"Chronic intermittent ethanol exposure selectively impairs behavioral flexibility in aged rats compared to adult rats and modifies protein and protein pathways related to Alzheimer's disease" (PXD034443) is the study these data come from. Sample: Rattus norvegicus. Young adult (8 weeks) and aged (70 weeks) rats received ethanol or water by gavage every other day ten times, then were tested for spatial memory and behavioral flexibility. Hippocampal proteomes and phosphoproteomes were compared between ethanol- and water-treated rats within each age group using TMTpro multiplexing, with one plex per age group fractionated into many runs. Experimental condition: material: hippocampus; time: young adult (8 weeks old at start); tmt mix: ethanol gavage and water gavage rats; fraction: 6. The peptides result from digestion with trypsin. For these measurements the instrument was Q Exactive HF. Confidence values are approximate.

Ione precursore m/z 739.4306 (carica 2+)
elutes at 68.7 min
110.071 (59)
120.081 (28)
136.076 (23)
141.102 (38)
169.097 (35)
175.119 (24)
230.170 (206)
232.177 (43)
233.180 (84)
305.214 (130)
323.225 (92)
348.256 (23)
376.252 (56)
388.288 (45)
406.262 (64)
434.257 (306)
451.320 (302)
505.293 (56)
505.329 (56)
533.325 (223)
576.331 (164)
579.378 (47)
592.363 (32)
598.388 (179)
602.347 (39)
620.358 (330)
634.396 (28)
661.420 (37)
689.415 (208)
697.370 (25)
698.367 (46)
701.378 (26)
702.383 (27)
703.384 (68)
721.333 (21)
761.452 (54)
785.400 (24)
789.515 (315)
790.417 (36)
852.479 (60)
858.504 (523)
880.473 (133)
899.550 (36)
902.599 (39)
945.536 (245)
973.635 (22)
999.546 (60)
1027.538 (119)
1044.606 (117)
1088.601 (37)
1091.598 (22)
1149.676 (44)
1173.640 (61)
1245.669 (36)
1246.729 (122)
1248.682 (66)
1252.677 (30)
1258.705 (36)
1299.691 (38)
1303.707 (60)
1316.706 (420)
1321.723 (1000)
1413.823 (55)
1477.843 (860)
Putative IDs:
  (tmtpro)-EVSPYFK(tmtpro) | near certain
PTMs: a TMTpro tag on the N-terminus and a TMTpro tag on K7 | Elemental formula: C58[13C]14H110N10[15N]4O18 | Theoretical neutral mass: 1476.8474 Da | Precursor error: -0.5 ppm | Explained intensity: 39% | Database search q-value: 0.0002 | Source protein: Alpha-1-syntrophin (Snta1, A0A8J8Y1B9) | Precursor neutral mass: 1476.847 Da | Order taken from the database: none
Peak identities: immonium F at 120.081 | immonium Y at 136.076 | intact tag at 305.214 | a1 at 406.262 | b1 at 434.257 | y1 at 451.320 | a2 at 505.329 | b2 at 533.325 | a3 at 592.363 | y2 at 598.388 | b3-H2O at 602.347 | b3 at 620.358 | y3 at 761.452 | a5 at 852.479 | y4 at 858.504 | b5 at 880.473 | y5 at 945.536 | a6 at 999.546 | b6 at 1027.538 | y6 at 1044.606